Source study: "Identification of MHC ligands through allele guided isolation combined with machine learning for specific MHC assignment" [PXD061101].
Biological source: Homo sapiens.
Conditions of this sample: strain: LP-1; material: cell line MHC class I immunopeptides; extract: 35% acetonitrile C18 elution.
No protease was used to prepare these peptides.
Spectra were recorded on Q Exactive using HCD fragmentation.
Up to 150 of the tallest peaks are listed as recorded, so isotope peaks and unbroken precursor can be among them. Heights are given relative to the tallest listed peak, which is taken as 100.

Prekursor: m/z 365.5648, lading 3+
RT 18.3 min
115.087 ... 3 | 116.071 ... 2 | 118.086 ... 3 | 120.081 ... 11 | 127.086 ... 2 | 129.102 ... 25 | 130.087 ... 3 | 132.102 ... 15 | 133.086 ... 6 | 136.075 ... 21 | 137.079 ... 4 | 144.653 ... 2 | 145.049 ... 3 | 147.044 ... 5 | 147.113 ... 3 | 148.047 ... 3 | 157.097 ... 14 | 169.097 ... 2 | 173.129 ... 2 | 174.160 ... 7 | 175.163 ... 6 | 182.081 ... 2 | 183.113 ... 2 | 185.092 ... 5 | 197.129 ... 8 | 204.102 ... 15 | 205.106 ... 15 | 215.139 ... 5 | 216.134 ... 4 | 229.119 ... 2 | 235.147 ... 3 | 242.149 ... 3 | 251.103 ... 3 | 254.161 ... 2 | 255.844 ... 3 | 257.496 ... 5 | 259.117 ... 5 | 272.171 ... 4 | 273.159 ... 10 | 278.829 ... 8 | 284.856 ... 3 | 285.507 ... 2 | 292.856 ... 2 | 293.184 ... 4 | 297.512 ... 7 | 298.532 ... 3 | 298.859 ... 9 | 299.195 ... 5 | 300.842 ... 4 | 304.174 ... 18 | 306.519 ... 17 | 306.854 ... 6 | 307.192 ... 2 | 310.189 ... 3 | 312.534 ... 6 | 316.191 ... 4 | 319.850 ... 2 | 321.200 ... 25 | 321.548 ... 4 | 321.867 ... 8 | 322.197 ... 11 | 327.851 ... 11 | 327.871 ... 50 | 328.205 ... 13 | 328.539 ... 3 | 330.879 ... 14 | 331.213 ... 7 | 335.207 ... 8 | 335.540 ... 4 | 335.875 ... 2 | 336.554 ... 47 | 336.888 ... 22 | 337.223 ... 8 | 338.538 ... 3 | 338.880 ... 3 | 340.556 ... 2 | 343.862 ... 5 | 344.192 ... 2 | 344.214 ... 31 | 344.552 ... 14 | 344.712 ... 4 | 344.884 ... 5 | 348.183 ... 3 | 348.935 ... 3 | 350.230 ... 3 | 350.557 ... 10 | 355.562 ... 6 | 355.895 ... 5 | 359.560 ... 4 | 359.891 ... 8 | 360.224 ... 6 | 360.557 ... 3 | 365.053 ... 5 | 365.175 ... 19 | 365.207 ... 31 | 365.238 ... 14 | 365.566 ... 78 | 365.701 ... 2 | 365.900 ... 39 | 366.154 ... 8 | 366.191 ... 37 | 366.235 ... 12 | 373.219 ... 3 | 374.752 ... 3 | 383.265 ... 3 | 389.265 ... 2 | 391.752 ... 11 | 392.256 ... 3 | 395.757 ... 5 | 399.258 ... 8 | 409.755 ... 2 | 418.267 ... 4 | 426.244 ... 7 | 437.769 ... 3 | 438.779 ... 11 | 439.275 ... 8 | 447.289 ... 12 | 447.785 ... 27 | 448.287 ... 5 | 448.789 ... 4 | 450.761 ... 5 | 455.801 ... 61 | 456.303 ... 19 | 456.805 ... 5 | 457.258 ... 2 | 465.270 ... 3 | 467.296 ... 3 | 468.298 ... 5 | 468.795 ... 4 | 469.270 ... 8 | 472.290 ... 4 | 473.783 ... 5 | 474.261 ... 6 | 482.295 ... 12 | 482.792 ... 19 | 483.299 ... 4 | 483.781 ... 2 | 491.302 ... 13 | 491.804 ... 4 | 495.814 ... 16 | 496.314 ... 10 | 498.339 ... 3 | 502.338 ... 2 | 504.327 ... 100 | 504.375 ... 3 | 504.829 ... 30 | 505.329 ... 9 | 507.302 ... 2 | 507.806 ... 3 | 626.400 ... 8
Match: SPKRPRLQL
Est. probability: 99%
Modifications: none | Chemical formula: C48H87N17O12 | Theoretical neutral mass: 1093.6720 Da | Precursor mass error: +0.5 ppm | Backbone bonds with an ion: 6 of 8 | Source protein: Proline-rich protein 14 (PRR14, Q9BWN1) | Residues: 29-37 | Neutral mass: 1093.673 Da | Residues whose order the peaks leave open: P5-L7
Peak assignments: 132.10 y1; 157.10 b3^2; 185.09 b2; 235.15 b4^2; 242.15 y2-H2O; 336.55 y8^3; 336.89 y8^3 M+1; 337.22 y8^3 M+2; 359.56 prec-H2O^3; 359.89 prec-NH3^3; 360.22 prec-NH3^3 M+1; 360.56 prec-NH3^3 M+2; 365.57 prec^3; 365.90 prec^3 M+1; 366.24 prec^3 M+2; 391.75 y6^2; 392.26 y6^2 M+1; 409.76 b7-NH3^2; 418.27 b7^2; 447.29 y7-NH3^2; 455.80 y7^2; 456.30 y7^2 M+1; 456.81 y7^2 M+2; 473.78 b8-NH3^2; 482.30 b8^2; 495.81 y8-NH3^2; 496.31 y8-NH3^2 M+1; 504.33 y8^2; 504.83 y8^2 M+1; 505.33 y8^2 M+2; 626.40 y5